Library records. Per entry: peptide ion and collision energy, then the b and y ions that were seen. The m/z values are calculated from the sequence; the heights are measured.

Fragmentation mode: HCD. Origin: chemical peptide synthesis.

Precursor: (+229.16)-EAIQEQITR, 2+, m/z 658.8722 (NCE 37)
175.119  69 y1
276.167  15 y2
359.213  59 b1
389.251  8 y3
430.250  72 b2
517.309  51 y4
543.334  100 b3
646.352  15 y5
671.393  88 b4
774.410  30 y6
800.435  87 b5
887.495  29 y7
928.494  84 b6
958.532  75 y8
1041.578  18 b7
1142.625  22 b8

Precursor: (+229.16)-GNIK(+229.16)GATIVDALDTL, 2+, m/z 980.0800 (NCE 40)
132.102  3 y1
233.150  7 y2
287.192  4 b1
401.235  13 b2
514.319  8 b3
550.845  72 b7(2+)
607.387  31 b8(2+)
656.921  14 b9(2+)
714.435  100 b10(2+)
749.953  10 b11(2+)
864.009  4 b13(2+)
871.577  5 b4
928.598  3 b5
999.635  5 b6
1100.683  5 b7
1213.767  2 b8
1427.862  4 b10

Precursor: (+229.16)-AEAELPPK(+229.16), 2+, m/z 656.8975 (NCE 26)
301.207  10 b1
376.276  15 y1
430.250  16 b2
473.328  10 y2
501.287  10 b3
570.381  100 y3
630.330  39 b4
683.465  24 y4
743.414  88 b5
812.508  8 y5
840.466  5 b6
883.545  13 y6
1012.588  7 y7

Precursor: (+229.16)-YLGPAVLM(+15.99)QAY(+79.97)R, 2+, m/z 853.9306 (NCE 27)
175.119  31 y1
393.234  92 b1
418.149  9 y2
489.186  10 y3
506.318  100 b2
563.339  60 b3
617.244  7 y4
657.817  5 y11(2+)
731.429  16 b5
764.280  12 y5
830.497  37 b6
877.364  19 y6
943.581  25 b7
976.432  8 y7
1090.617  7 b8
1144.522  24 y9
1201.544  37 y10
1218.675  7 b9
1289.713  5 b10
1314.628  27 y11
1532.742  10 b11

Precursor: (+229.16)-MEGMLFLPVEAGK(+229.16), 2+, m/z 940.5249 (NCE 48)
361.211  59 b1
376.276  25 y1
433.297  29 y2
490.253  55 b2
504.334  27 y3
547.275  93 b3
633.377  12 y4
678.315  100 b4
732.445  4 y5
791.399  49 b5
829.498  15 y6
938.468  18 b6
942.582  2 y7
1051.552  3 b7